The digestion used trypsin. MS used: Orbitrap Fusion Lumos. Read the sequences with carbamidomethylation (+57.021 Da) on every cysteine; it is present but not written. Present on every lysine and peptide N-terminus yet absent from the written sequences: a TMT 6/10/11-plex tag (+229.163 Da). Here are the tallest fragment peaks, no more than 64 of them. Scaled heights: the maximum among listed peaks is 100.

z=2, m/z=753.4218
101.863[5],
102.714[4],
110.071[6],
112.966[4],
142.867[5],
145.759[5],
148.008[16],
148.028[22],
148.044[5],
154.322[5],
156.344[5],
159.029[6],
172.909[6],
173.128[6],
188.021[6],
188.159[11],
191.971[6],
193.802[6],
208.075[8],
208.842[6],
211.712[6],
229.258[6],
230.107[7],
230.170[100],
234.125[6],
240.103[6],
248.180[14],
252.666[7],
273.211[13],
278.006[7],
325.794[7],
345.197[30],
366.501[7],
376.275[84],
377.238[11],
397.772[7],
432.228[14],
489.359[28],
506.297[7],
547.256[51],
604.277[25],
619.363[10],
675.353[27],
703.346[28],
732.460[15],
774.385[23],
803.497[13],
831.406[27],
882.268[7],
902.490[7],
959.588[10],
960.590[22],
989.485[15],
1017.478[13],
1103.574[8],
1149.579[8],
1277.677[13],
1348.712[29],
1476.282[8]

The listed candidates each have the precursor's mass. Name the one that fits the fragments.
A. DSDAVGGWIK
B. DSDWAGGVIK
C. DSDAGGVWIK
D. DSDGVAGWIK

Chosen: D (DSDGVAGWIK).

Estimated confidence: firm
Ions assigned: tag ion 230.170; y1 376.275; b3 547.256; b1 345.197; b5 703.346; y2 489.359; b7 831.406; a5 675.353; b4 604.277; b6 774.385; y4 732.460; a8 989.485; b2 432.228; b8 1017.478; y5 803.497; y7 959.588